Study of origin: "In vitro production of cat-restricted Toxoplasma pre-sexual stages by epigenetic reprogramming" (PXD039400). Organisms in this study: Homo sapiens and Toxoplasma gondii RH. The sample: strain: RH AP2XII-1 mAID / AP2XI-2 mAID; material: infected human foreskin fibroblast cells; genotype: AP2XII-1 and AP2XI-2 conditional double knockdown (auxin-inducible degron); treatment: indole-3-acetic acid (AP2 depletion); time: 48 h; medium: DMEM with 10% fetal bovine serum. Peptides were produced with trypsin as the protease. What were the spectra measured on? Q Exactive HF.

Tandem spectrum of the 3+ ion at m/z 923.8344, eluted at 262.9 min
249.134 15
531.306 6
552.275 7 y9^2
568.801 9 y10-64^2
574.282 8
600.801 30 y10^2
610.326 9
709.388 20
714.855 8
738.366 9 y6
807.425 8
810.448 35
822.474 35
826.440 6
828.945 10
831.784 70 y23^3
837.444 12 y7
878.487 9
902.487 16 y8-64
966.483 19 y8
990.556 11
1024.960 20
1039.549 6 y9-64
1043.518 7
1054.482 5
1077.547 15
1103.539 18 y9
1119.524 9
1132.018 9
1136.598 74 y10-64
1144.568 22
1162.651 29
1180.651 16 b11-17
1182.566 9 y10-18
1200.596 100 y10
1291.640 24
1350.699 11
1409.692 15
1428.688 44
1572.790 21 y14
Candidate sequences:
  YLPPSTQVVLVSATLPHEVLEM(+15.99)TTK | fairly confident
Modifications: oxidation on M22
Formula: C125H205N29O39S
Mass error: +5.2 ppm
Matched intensity: 52%
Cleavages seen: 7 of 24
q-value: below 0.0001
Neutral mass: 2768.481 Da
Order not shown by the fragments: Y1-L2, P3-V11, S12-L15, L20-K25